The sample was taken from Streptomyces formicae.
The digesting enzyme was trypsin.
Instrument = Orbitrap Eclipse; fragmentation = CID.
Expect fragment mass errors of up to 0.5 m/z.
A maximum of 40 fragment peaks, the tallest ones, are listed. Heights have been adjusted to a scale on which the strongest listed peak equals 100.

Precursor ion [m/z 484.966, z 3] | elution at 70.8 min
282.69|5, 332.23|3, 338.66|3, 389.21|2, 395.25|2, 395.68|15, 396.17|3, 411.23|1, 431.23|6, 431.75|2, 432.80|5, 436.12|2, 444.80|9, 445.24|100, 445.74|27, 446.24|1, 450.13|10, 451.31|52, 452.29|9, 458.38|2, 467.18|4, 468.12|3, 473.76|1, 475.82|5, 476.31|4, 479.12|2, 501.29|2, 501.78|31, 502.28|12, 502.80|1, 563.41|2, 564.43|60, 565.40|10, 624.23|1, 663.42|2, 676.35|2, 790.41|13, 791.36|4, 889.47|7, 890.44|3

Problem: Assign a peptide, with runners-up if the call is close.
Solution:
1. (+304.21)-GAGWNVIK(+304.21)	0.99

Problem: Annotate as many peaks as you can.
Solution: 282.69 = y2(2+); 332.23 = y3(2+); 338.66 = b4(2+); 395.68 = b5(2+); 445.24 = b6(2+); 451.31 = y1; 452.29 = y1 isotope; 501.78 = b7(2+); 564.43 = y2; 565.40 = y2 isotope; 663.42 = y3; 676.35 = b4; 790.41 = b5; 791.36 = b5 isotope; 889.47 = b6; 890.44 = b6 isotope

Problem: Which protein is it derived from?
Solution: Pyruvate dehydrogenase E1 component (aceE, A0ABY3WYQ4), residues 299 to 306; the same sequence is also encoded elsewhere (other genes: 2).

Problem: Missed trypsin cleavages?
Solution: No, none.

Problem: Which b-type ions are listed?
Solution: b4, b5, b6 and b7.

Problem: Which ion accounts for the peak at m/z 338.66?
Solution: The ion observed at m/z 338.66 is b4(2+). It represents the first 4 residues (GAGW), charge 2+.